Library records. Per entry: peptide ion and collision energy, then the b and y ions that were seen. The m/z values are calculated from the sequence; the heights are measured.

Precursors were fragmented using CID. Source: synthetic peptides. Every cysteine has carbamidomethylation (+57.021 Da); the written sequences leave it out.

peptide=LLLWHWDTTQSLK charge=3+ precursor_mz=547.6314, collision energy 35
174.12,1 = y3 2+;
227.18,6 = b2;
238.15,1 = y4 2+;
260.20,1 = y2;
288.67,1 = y5 2+;
332.20,1 = b5 2+;
339.20,1 = y6 2+;
340.26,1 = b3;
347.23,1 = y3;
396.71,1 = y7 2+;
425.24,1 = b6 2+;
475.29,1 = y4;
482.76,1 = b7 2+;
489.75,1 = y8 2+;
526.34,1 = b4;
533.28,1 = b8 2+;
558.28,2 = y9 2+;
576.34,1 = y5;
647.83,1 = b10 2+;
651.32,8 = y10 2+;
663.40,1 = b5;
677.38,1 = y6;
691.35,1 = b11 2+;
707.86,100 = y11 2+;
747.89,1 = b12 2+;
764.40,9 = y12 2+;
792.41,1 = y7;
849.48,1 = b6;
964.50,1 = b7;
978.49,1 = y8;
1065.55,1 = b8;
1115.55,1 = y9;
1166.60,1 = b9;
1381.69,1 = b11

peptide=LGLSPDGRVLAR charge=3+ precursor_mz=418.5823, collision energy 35
171.11,13 = b2;
175.12,1 = y1;
229.66,1 = y4 2+;
246.16,1 = y2;
284.20,8 = b3;
336.22,39 = y6 2+;
359.24,1 = y3;
371.23,8 = b4;
442.26,52 = y8 2+;
448.25,1 = b9 2+;
458.31,1 = y4;
485.78,80 = y9 2+;
504.80,1 = b10 2+;
540.31,1 = b11 2+;
542.32,100 = y10 2+;
570.83,89 = y11 2+;
583.31,14 = b6;
614.41,1 = y5;
640.33,1 = b7;
796.43,1 = b8;
895.50,1 = b9

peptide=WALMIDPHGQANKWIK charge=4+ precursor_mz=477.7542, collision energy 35
147.11,1 = y1;
192.13,1 = y4 3+;
230.14,2 = y5 3+;
258.12,3 = b2;
260.20,1 = y2;
287.69,1 = y4 2+;
361.20,1 = y9 3+;
371.21,1 = b3;
380.23,1 = y6 2+;
393.55,100 = y10 3+;
431.89,1 = y11 3+;
444.26,2 = y7 2+;
446.28,1 = y3;
469.59,4 = y12 3+;
472.77,1 = y8 2+;
482.74,1 = b8 2+;
488.25,1 = b13 3+;
502.25,1 = b4;
511.25,1 = b9 2+;
513.27,5 = y13 3+;
541.30,1 = y9 2+;
550.96,15 = y14 3+;
574.64,3 = y15 3+;
587.97,1 = b15 3+;
589.83,5 = y10 2+;
610.80,4 = b11 2+;
615.33,1 = b5;
647.34,2 = y11 2+;
688.41,1 = y5;
703.88,9 = y12 2+;
730.36,9 = b6;
759.45,1 = y6;
769.40,3 = y13 2+;
824.91,1 = b14 2+;
827.41,1 = b7;
887.51,1 = y7;
944.53,1 = y8;
964.47,1 = b8;
1021.49,1 = b9;
1220.59,1 = b11

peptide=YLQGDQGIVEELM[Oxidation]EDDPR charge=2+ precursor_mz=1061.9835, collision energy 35
387.20,6 = y3;
405.21,7 = b3;
462.23,2 = b4;
502.23,7 = y4;
575.24,4 = y9 2+;
577.26,13 = b5;
631.27,17 = y5;
681.32,5 = y11 2+;
705.32,10 = b6;
709.83,1 = y12 2+;
762.34,5 = b7;
778.30,36 = y6;
831.37,1 = y14 2+;
875.43,31 = b8;
891.39,35 = y7;
923.91,45 = y16 2+;
974.49,32 = b9;
980.45,3 = y17 2+;
1020.43,44 = y8;
1103.54,14 = b10;
1149.47,70 = y9;
1232.58,19 = b11;
1248.54,100 = y10;
1345.66,17 = b12;
1361.63,9 = y11;
1418.65,38 = y12;
1492.70,9 = b13;
1546.71,20 = y13;
1621.74,6 = b14;
1661.73,4 = y14;
1718.75,24 = y15;
1736.77,12 = b15;
1846.81,1 = y16;
1851.80,58 = b16;
1948.85,1 = b17

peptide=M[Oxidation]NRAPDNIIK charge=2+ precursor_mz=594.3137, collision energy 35
260.20,28 = y2;
262.09,1 = b2;
350.21,1 = y6 2+;
351.16,2 = b6 2+;
373.28,4 = y3;
385.72,1 = y7 2+;
408.18,20 = b7 2+;
418.19,11 = b3;
464.72,63 = b8 2+;
487.32,98 = y4;
489.22,30 = b4;
520.80,4 = y9 2+;
521.26,8 = b9 2+;
602.35,2 = y5;
699.40,24 = y6;
701.30,100 = b6;
770.44,10 = y7;
815.35,30 = b7;
926.54,2 = y8;
928.43,91 = b8;
1040.58,1 = y9;
1041.51,81 = b9

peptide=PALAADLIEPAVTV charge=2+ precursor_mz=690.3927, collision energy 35
219.13,15 = y2;
282.18,1 = b3;
318.20,2 = y3;
353.22,3 = b4;
389.24,1 = y4;
424.26,1 = b5;
486.29,68 = y5;
539.28,10 = b6;
615.33,95 = y6;
652.37,10 = b7;
728.42,6 = y7;
765.45,100 = b8;
841.50,6 = y8;
894.49,85 = b9;
956.53,2 = y9;
991.55,2 = b10;
1027.57,1 = y10;
1062.58,9 = b11;
1098.60,2 = y11;
1161.65,74 = b12;
1262.70,2 = b13;
1282.73,1 = y13